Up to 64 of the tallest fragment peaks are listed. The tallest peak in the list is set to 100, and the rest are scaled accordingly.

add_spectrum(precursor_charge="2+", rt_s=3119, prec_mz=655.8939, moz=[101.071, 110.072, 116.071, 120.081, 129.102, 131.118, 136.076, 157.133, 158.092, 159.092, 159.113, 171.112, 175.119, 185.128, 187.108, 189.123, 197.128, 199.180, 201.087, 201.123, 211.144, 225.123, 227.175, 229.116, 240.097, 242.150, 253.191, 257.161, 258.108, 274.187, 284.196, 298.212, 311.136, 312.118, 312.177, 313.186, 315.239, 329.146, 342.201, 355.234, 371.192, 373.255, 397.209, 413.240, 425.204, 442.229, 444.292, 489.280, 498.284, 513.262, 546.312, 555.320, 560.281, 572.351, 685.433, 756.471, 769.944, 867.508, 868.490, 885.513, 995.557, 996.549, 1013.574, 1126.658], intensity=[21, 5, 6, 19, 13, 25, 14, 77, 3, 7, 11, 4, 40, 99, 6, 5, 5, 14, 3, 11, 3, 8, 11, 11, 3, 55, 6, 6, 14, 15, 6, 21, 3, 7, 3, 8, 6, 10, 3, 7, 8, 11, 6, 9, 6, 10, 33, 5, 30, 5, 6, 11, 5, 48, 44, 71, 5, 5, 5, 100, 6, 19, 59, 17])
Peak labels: 175.119: y1+ +R, 274.187: y2+ +V, 373.255: y3+ +V, 444.292: y4+ +A, 572.351: y5+ +Q, 685.433: y6+ +L, 756.471: y7+ +A, 885.513: y8+ +E, 1013.574: y9+ +Q, 1126.658: y10+ +L, 185.128: b2+ +AL, 298.212: b3+ +L, 158.092: y1-NH3+, 257.161: y2-NH3+, 868.490: y8-NH3+, 995.557: y9-H2O+, 996.549: y9-NH3+, 498.284: y9-H2O++, 157.133: a2+, 171.112: internal AV, 199.180: internal LL-CO, 201.087: internal EA, 227.175: internal LL, 240.097: internal QE-H2O, 242.150: internal LQ, 258.108: internal QE, 311.136: internal QEA-H2O, 313.186: internal ALQ, 329.146: internal QEA, 355.234: internal LLQ, 371.192: internal LQE, 442.229: internal LQEA, 101.071: immonium Q
Interpretation: ALLQEALQAVVR
P(correct): 0.99
Other candidates: none close
Modifications: none; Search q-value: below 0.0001; Precursor neutral mass: 1309.773 Da

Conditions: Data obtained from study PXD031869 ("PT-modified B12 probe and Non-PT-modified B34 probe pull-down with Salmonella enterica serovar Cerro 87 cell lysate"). Sample origin: Salmonella enterica subsp. enterica serovar Cerro. Sample details: strain: Cerro 87; material: cell lysate pull-down; medium: LB; treatment: PT-modified DNA probe B12 pull-down. Digested with trypsin. MS/MS acquired on Q Exactive.